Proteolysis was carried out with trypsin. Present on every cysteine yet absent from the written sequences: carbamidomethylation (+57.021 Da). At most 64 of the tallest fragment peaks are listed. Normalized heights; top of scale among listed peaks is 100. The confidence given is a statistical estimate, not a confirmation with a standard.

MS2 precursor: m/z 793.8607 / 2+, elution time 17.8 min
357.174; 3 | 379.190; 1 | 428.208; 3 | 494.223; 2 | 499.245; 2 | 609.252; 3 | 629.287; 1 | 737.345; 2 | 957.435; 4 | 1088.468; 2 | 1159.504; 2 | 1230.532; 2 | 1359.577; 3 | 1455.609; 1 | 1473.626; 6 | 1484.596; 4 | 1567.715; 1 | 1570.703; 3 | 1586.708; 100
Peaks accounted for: 494.223 = y4, 609.252 = y5, 737.345 = y6, 957.435 = y8, 1088.468 = y9, 1159.504 = y10, 1230.532 = y11, 1359.577 = y12, 1473.626 = y13, 357.174 = b3, 428.208 = b4, 499.245 = b5, 1455.609 = y13-18, 1586.708 = parent
Likeliest peptide: INEAAMGYKDDMTK
Posterior probability: 99%
Precursor mass error: -3.0 ppm
Cleavages seen: 9 of 13
Residues the ladder does not order: G7-Y8, D11-K14